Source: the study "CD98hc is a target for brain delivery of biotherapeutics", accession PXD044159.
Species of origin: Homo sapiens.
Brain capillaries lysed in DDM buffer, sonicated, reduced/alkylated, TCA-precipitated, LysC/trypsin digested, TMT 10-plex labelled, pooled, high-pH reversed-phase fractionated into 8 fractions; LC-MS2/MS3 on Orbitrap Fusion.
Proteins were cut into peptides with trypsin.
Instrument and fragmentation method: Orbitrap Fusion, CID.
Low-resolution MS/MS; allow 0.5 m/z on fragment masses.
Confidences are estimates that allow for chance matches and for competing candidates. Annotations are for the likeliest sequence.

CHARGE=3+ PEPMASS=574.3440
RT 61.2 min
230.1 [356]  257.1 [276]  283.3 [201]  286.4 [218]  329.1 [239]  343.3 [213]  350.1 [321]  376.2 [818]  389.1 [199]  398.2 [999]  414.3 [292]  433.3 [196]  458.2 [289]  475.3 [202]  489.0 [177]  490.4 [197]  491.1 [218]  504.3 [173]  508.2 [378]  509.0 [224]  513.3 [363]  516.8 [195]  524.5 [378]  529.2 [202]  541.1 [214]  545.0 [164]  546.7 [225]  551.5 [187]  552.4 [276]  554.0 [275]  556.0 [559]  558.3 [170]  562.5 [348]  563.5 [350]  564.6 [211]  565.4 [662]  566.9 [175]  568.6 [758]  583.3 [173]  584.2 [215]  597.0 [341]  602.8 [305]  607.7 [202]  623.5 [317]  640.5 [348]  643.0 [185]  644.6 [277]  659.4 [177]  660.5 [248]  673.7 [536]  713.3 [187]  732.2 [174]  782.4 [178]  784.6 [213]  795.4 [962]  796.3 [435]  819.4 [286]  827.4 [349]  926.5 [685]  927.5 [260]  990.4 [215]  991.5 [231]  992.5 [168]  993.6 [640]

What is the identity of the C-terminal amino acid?
Lysine, written K.

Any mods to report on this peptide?
Yes, specifically a TMT 6/10/11-plex tag on the N-terminus and a TMT 6/10/11-plex tag on K11.

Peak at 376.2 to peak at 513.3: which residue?
The gap is 137.1, which matches histidine (H), residue mass 137.1.

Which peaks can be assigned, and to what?
y1: 376.2
y2: 513.3
y2++: 257.1
y3: 584.2
y5: 795.4
y5++: 398.2
b2: 458.2
b5: 827.4
b5++: 414.3
b6: 926.5
b10++: 673.7
prec-H2O+++: 568.6
y5 isotope: 796.3
b6 isotope: 927.5

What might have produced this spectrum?
1) (tmt)-DLLQQVPNAHK(tmt) - 99%

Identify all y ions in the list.
y1, y2, y3 and y5.

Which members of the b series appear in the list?
b2, b5, b6 and b10.

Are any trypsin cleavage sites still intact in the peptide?
The peptide contains none.